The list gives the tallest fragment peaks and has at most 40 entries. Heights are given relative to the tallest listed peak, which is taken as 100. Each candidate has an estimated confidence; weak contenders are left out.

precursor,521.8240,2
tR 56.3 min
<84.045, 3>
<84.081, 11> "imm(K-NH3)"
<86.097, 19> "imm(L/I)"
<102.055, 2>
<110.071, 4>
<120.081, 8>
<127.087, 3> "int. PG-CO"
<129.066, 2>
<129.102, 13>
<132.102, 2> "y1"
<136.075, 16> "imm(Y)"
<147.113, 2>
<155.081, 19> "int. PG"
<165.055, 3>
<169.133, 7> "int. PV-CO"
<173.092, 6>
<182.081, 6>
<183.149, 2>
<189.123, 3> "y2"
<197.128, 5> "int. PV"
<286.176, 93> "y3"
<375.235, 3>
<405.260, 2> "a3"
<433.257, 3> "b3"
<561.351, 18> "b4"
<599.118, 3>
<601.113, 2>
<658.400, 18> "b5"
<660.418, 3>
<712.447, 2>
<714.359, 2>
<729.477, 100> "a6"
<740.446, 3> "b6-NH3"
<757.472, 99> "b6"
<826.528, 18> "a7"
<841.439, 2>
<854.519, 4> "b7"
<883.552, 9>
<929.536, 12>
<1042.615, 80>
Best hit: RYIKPVPGL (0.99)
Modified residues: none
Elemental formula: C50H83N13O11
Monoisotopic mass: 1041.6335 Da
Precursor error: -0.1 ppm
Intensity explained: 73%
Protein match: PDZ domain-containing protein 8 (PDZD8, Q8NEN9)
Protein positions: 46-54
Protein's organism: Homo sapiens
Observed mass: 1041.633 Da
Order not shown by the fragments: R1-I3

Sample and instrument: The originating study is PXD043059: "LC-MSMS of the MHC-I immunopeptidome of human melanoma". The specimen is from Homo sapiens. The experiment did not involve protease digestion of the sample. The mass spectrometer used for acquisition was orbitrap.